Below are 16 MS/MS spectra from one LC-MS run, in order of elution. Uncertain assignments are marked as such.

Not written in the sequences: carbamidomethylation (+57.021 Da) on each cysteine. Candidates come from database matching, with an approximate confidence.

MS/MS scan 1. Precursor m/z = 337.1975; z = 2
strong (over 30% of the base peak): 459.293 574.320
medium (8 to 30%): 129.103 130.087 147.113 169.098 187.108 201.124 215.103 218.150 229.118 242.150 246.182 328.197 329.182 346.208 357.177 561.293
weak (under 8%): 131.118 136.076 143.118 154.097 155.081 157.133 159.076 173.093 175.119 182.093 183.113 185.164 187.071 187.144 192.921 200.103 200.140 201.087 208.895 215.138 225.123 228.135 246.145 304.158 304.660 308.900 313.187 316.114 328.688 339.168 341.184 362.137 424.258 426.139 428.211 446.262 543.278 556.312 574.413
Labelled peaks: 147.113 y1 +K; 246.182 y2 +V; 446.262 y4 +EA; 574.320 y6 +GA; 228.135 b3 +VGA; 357.177 b4 +E; 428.211 b5 +A; 130.087 y1-NH3; 556.312 y6-H2O; 339.168 b4-H2O; 129.103 a2; 200.140 a3; 329.182 a4; 328.197 p-H2O++; 328.688 p-NH3++; 173.093 AE-CO internal; 201.087 AE internal
Candidates:
  VGAEAVK | 0.65
  anything else | 0.35

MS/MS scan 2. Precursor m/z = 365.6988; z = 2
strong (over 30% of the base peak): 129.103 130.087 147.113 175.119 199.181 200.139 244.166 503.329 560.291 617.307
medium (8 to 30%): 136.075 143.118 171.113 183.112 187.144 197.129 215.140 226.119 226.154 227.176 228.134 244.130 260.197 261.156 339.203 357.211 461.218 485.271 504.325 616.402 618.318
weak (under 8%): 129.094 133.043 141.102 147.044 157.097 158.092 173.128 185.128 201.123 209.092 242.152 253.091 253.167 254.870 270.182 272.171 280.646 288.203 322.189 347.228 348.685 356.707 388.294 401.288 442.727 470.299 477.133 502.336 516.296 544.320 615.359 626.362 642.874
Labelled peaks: 147.113 y1 +K; 244.166 y2 +P; 461.218 y4 +GC; 560.291 y5 +V; 280.646 y5++; 617.307 y6 +G; 171.113 b2 +IG; 270.182 b3 +V; 129.103 y1-H2O; 130.087 y1-NH3; 226.154 y2-H2O; 143.118 a2; 133.043 imm(C(cam))
Candidates:
  IGVGCPK | 0.80
  anything else | 0.20

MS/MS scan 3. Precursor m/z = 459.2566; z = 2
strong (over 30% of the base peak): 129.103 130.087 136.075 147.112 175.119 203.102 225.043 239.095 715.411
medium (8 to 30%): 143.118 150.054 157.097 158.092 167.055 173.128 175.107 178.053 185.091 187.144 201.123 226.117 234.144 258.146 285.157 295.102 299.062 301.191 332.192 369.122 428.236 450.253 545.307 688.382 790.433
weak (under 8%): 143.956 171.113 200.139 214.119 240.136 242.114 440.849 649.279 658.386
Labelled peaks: 147.112 y1 +K; 332.192 y3 +GQ; 545.307 y5 +NV; 658.386 y6 +L; 715.411 y7 +G; 203.102 b2 +TT; 129.103 y1-H2O; 130.087 y1-NH3; 258.146 y2-NH3; 185.091 b2-H2O; 242.114 b3-H2O; 175.107 a2; 450.253 p-H2O++; 285.157 GLN internal
Candidates:
  TTGLNVGQK | 0.90

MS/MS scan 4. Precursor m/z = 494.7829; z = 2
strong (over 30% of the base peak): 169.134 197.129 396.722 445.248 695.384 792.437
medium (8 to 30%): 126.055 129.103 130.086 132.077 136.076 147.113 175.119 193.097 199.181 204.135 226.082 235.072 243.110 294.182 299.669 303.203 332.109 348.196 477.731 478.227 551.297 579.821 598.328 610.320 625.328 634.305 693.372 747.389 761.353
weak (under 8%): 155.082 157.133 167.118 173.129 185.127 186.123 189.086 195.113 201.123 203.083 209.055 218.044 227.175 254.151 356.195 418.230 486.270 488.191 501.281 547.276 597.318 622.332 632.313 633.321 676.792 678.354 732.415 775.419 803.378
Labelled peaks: 175.119 y1 +R; 501.281 y4 +TQP; 598.328 y5 +P; 299.669 y5++; 695.384 y6 +P; 348.196 y6++; 792.437 y7 +P; 396.722 y7++; 445.248 y8++ +P; 197.129 b2 +VP; 294.182 b3 +P; 678.354 y6-NH3; 169.134 a2; 486.270 p-NH3++; 167.118 PP-CO internal; 195.113 PP internal
Candidates:
  VPPPPTQPR | 0.95

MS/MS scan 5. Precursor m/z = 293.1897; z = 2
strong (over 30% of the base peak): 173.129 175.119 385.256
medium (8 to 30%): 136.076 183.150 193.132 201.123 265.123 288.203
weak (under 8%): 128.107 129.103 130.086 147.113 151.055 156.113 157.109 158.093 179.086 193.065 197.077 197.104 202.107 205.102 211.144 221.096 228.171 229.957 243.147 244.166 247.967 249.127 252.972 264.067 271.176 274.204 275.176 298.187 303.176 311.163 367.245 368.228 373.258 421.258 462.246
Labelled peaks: none
Candidates: no confident match

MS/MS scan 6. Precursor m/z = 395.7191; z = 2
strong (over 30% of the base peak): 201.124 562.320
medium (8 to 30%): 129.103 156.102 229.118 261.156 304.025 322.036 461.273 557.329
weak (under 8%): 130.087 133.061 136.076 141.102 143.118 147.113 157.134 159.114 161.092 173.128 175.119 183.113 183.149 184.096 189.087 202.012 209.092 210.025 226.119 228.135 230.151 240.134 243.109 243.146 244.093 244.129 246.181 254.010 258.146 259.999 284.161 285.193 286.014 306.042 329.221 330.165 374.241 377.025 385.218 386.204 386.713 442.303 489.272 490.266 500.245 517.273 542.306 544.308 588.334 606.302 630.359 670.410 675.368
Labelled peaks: 147.113 y1 +K; 261.156 y2 +N; 374.241 y3 +I; 461.273 y4 +S; 562.320 y5 +T; 229.118 b2 +DI; 330.165 b3 +T; 129.103 y1-H2O; 130.087 y1-NH3; 243.146 y2-H2O; 244.129 y2-NH3; 544.308 y5-H2O; 201.124 a2; 386.713 p-H2O++; 161.092 TS-CO internal; 189.087 TS internal; 228.135 IN internal
Candidates:
  DITSINK | 0.85
  anything else | 0.15

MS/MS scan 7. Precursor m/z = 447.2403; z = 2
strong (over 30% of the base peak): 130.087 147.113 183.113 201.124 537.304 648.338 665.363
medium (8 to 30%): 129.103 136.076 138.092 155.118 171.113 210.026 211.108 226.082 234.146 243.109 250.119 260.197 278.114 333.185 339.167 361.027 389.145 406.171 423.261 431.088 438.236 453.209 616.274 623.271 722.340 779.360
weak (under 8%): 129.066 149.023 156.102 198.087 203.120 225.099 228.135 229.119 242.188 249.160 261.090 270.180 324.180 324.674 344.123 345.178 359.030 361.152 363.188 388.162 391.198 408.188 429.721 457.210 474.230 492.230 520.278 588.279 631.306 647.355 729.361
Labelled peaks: 147.113 y1 +K; 260.197 y2 +I; 423.261 y3 +Y; 537.304 y4 +N; 665.363 y5 +Q; 333.185 y5++; 229.119 b2 +EV; 129.103 y1-H2O; 130.087 y1-NH3; 242.188 y2-H2O; 520.278 y4-NH3; 648.338 y5-NH3; 324.674 y5-NH3++; 211.108 b2-H2O; 339.167 b3-H2O; 453.209 b4-H2O; 616.274 b5-H2O; 729.361 b6-H2O; 201.124 a2; 438.236 p-H2O++; 228.135 VQ internal; 243.109 QN internal; 250.119 NY-CO internal; 278.114 NY internal; 391.198 NYI internal; 406.171 QNY internal; 136.076 imm(Y)
Candidates:
  EVQNYIK | 0.95
Probably mixed in: LGVMEESK/2 at m/z 446.73, with 171.113 b2; 234.146 y2; 270.180 b3; 363.188 y3; 492.230 y4; 623.271 y5; 722.340 y6; 779.360 y7

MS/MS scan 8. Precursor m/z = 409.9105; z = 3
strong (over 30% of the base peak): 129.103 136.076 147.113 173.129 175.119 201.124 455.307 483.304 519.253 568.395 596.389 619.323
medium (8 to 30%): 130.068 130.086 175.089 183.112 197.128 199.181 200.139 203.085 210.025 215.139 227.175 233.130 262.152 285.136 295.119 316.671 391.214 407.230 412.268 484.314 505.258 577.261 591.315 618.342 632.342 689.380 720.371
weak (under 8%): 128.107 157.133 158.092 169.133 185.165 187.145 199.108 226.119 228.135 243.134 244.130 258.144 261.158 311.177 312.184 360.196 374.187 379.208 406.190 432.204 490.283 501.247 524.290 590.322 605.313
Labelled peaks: 147.113 y1 +K; 261.158 y2 +N; 519.253 y5 +GSN; 632.342 y6 +L; 316.671 y6++; 412.268 b4; 483.304 b5 +A; 596.389 b6 +L; 129.103 y1-H2O; 130.086 y1-NH3; 244.130 y2-NH3; 501.247 y5-H2O; 455.307 a5; 568.395 a6; 228.135 VGA internal; 258.144 LGS internal
Candidates:
  RVVGALLGSNNK | 0.90

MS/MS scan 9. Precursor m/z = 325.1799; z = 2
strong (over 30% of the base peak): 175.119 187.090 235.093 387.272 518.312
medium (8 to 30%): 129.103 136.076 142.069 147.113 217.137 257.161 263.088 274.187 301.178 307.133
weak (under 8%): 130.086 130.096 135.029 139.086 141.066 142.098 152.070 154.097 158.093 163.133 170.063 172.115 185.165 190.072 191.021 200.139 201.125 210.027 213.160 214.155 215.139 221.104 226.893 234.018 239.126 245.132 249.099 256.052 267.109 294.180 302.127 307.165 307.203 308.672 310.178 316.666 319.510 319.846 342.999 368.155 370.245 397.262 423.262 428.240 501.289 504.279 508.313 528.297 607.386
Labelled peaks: none
Candidates: unassigned

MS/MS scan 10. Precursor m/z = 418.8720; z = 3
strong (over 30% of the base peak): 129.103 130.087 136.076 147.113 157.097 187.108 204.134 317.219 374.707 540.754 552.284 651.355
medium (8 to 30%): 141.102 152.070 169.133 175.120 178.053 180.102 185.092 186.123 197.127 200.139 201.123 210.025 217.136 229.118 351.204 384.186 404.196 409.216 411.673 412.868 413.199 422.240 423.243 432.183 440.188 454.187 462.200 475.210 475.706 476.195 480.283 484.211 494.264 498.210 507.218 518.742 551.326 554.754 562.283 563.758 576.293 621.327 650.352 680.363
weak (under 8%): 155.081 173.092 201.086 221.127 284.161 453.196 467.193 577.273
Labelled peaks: none
Candidates: no reliable match

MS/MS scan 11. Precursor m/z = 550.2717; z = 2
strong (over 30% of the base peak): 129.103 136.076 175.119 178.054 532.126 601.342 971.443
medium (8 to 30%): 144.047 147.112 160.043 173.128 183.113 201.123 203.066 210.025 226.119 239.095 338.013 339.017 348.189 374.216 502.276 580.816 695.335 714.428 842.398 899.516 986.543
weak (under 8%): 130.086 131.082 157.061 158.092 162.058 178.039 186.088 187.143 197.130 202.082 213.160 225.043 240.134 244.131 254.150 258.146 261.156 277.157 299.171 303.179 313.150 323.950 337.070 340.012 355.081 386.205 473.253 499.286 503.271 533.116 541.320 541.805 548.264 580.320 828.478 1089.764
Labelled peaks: 175.119 y1 +R; 548.264 y4 +CVN; 695.335 y5 +F; 842.398 y6 +F; 971.443 y7 +E; 258.146 b2 +KE; 158.092 y1-NH3; 240.134 b2-H2O
Candidates:
  KEFFCVNR | 0.90

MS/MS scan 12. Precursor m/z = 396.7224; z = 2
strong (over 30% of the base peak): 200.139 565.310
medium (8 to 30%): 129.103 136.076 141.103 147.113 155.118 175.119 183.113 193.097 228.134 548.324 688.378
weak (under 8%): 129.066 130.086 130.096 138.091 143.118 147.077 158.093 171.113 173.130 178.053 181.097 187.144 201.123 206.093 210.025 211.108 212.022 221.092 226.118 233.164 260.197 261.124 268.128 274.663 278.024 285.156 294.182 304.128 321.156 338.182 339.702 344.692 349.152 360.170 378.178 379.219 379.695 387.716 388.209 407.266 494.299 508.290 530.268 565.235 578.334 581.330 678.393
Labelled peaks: 175.119 y1 +R; 338.182 y2 +Y; 508.290 y4 +LG; 565.310 y5 +G; 678.393 y6 +I; 339.702 y6++; 228.134 b2 +NI; 285.156 b3 +G; 158.093 y1-NH3; 321.156 y2-NH3; 378.178 y3-NH3; 211.108 b2-NH3; 268.128 b3-NH3; 200.139 a2; 387.716 p-H2O++; 388.209 p-NH3++; 143.118 IG-CO internal; 171.113 IG internal; 193.097 GY-CO internal; 221.092 GY internal; 136.076 imm(Y)
Candidates:
  NIGLGYR | 0.80
  anything else | 0.20

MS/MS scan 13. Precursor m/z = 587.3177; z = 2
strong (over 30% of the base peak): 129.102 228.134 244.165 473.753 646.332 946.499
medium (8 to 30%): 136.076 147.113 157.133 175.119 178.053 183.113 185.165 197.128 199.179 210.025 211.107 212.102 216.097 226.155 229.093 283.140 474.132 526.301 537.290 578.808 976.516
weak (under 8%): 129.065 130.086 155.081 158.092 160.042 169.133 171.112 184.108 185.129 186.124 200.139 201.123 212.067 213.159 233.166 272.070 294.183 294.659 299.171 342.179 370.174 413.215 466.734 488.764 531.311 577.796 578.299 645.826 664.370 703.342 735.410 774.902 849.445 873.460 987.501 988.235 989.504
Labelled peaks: 147.113 y1 +K; 244.165 y2 +P; 664.370 y6; 735.410 y7 +A; 849.445 y8 +N; 946.499 y9 +P; 473.753 y9++; 228.134 b2 +LN; 129.102 y1-H2O; 130.086 y1-NH3; 226.155 y2-H2O; 211.107 b2-NH3; 200.139 a2; 578.808 p-NH3++; 283.140 PNA internal; 370.174 PNAS internal
Candidates:
  LNPNASSFVPK | 0.90
Probably mixed in: AINNLPTCIR/2 at m/z 586.32, with 175.119 y1; 185.129 b2; 299.171 b3; 413.215 b4; 526.301 b5; 646.332 y5; 873.460 y7; 987.501 y8

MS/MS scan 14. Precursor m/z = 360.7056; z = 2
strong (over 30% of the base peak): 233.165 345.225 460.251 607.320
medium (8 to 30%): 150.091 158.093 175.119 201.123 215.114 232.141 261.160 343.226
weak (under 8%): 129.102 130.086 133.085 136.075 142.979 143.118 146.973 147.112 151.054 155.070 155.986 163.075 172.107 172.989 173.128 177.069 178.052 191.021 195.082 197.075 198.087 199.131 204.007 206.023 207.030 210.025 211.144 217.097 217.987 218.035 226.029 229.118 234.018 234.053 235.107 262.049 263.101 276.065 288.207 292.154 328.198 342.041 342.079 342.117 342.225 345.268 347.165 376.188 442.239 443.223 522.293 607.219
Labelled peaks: none
Candidates: unidentified

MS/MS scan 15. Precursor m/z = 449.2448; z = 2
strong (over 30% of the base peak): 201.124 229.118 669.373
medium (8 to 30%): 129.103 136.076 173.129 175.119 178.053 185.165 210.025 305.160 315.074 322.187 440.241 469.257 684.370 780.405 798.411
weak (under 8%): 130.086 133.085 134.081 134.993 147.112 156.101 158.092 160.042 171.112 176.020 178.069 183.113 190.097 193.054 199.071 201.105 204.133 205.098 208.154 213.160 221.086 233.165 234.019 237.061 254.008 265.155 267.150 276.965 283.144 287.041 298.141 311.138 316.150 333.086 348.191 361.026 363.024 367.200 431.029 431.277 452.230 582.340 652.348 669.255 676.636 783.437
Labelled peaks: 175.119 y1 +R; 322.187 y2 +F; 469.257 y3 +F; 582.340 y4 +L; 669.373 y5 +S; 798.411 y6 +E; 229.118 b2 +VE; 316.150 b3 +S; 158.092 y1-NH3; 305.160 y2-NH3; 452.230 y3-NH3; 652.348 y5-NH3; 780.405 y6-H2O; 298.141 b3-H2O; 201.124 a2; 440.241 p-H2O++; 348.191 SLF internal
Candidates:
  VESLFFR | 0.98

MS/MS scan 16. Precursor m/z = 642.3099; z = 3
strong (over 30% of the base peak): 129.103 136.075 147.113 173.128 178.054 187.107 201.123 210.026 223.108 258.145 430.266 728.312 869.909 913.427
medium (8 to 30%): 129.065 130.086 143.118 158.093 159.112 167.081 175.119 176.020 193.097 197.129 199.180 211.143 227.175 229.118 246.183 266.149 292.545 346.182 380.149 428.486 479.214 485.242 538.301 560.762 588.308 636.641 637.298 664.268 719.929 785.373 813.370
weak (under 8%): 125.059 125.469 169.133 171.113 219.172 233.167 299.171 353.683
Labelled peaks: none
Candidates: unidentified

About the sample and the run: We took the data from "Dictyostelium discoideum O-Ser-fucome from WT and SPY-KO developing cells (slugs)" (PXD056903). Organism: Dictyostelium discoideum. Experimental condition: strain: AX3; genotype: wild type; treatment: immunoprecipitation with anti-O-Ser-fucose antibody; extract: anti-FOS immunoprecipitate. Protease for the digest: trypsin. Fragment spectra were generated by HCD and measured on Q Exactive Plus.